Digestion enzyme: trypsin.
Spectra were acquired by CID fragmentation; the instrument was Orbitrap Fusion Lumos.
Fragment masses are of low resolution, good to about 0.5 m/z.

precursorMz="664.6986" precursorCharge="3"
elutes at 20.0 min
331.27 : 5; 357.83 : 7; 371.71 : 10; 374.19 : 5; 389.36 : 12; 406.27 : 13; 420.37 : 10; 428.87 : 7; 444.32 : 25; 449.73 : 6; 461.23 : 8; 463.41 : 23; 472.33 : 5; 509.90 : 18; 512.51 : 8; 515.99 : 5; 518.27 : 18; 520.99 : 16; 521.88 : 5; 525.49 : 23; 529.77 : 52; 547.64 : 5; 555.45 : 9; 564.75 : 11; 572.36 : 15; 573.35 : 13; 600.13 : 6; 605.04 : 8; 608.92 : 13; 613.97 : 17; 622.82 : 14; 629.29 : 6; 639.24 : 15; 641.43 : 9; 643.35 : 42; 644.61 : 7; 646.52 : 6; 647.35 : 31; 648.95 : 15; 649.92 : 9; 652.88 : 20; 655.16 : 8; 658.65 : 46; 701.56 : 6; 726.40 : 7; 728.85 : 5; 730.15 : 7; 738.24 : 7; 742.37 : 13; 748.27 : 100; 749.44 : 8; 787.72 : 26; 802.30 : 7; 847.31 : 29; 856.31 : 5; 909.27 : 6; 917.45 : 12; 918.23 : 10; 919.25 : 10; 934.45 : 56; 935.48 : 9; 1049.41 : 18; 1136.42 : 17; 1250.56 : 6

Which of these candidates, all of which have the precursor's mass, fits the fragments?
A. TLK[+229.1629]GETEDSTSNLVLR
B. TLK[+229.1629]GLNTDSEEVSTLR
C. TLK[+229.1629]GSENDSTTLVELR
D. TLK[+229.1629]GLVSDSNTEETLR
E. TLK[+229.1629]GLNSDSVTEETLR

E

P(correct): 99%
Explained peaks:
m/z 371.71: b(5)^2
m/z 389.36: y(3)
m/z 428.87: b(6)^2
m/z 472.33: b(7)^2
m/z 518.27: y(4)
m/z 525.49: y(9)^2
m/z 529.77: b(8)^2
m/z 572.36: b(3)
m/z 613.97: b(10)-H2O^2
m/z 622.82: b(10)^2
m/z 647.35: y(5)
m/z 658.65: precursor-H2O^3
m/z 728.85: b(12)-H2O^2
m/z 742.37: b(5)
m/z 748.27: y(6)
m/z 749.44: y(6) isotope
m/z 802.30: b(13)^2
m/z 847.31: y(7)
m/z 856.31: b(6)
m/z 909.27: b(15)^2
m/z 934.45: y(8)
m/z 935.48: y(8) isotope
m/z 1049.41: y(9)
m/z 1136.42: y(10)
m/z 1250.56: y(11)